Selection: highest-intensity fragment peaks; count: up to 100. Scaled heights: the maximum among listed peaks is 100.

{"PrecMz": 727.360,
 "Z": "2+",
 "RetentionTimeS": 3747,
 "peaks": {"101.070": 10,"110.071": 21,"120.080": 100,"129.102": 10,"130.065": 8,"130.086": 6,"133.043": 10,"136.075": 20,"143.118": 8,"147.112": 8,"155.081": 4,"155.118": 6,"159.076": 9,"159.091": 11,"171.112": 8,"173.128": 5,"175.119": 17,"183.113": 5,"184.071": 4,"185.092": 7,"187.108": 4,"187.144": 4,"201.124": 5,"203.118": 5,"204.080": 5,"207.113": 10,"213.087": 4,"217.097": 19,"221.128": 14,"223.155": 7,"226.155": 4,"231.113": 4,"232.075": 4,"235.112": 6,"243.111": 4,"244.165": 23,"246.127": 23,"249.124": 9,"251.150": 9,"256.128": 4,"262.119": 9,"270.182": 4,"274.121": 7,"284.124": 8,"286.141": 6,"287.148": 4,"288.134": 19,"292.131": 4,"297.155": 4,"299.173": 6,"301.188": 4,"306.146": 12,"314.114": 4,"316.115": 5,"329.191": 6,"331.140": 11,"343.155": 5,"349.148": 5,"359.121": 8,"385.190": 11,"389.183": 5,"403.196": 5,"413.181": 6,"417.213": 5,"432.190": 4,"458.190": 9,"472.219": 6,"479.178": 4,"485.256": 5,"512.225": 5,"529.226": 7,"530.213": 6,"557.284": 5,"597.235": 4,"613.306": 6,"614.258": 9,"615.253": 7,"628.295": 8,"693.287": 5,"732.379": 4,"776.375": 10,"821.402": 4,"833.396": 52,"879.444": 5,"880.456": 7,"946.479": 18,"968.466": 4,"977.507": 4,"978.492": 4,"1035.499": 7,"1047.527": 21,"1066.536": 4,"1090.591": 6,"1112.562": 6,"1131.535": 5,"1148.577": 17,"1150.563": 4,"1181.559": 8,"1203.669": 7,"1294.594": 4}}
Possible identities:
1. TGFTTIGYQYFR, 0.99
Formula: C69H96N16O19
Calculated mass: 1452.7038 Da
Share of listed intensity explained: 36%
Bonds covered: 9 of 11
Stretches of unproven order: T1-G2, Y10-F11
Peak annotations: 175.12 -> y1, 485.26 -> y3, 613.31 -> y4, 776.38 -> y5, 833.40 -> y6, 946.48 -> y7, 1047.53 -> y8, 1148.58 -> y9, 159.08 -> b2, 306.15 -> b3, 288.13 -> b3-H2O, 389.18 -> b4-H2O, 349.15 -> int GYQ, 101.07 -> imm. Q, 120.08 -> imm. F, 136.08 -> imm. Y

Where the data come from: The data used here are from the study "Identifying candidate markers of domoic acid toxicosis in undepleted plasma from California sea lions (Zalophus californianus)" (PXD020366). Source organism: Zalophus californianus. Re-analysis of undepleted plasma from California sea lions with or without chronic domoic acid toxicosis, to find candidate protein markers of the disease. 31 plasma samples (14 with toxicosis, 17 without) were analysed in randomized order by label-free shotgun proteomics, with a pooled sample as technical replicate. Sample details: material: plasma, undepleted. Enzyme: trypsin. Acquisition was done on Orbitrap Fusion Lumos.